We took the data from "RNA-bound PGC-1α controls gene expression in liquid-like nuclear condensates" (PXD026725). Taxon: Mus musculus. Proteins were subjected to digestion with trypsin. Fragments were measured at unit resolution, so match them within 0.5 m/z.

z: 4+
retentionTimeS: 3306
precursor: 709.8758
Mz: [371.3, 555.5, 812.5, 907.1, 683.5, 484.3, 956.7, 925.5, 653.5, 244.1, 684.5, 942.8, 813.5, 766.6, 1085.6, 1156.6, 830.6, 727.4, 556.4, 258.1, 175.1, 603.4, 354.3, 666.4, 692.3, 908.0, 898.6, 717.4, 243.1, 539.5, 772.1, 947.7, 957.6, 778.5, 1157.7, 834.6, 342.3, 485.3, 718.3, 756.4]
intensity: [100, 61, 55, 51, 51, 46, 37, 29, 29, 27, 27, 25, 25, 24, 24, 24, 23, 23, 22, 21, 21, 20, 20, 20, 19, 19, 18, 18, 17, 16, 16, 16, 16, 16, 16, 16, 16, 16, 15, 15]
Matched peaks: 175.1 = y1; 342.3 = y6++; 354.3 = y3-NH3; 371.3 = y3; 484.3 = y4; 485.3 = y4 13C; 555.5 = y5; 556.4 = y5 13C; 653.5 = b7-H2O; 666.4 = y6-NH3; 683.5 = y6; 684.5 = y6 13C; 772.1 = b14++; 812.5 = y7; 813.5 = y7 13C; 907.1 = b18++; 925.5 = y8; 947.7 = b19-H2O++; 956.7 = b19++; 1085.6 = b10; 1156.6 = b11; 1157.7 = b11 13C
Call: VAEQTAAREEAKEEAAAGVLEQAIPVR
Chance of being right: 90%
Modified residues: none
Formula: C120H202N36O43
Mass error: +0.5 ppm
Matched intensity: 67%
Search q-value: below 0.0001
From protein: Exosome complex component 10 (Exosc10, P56960)
Residues: 744-770
Species: Mus musculus
Neutral mass: 2835.474 Da
Stretches of unproven order: V1-E10, K12-E14, A15-G18, P25-V26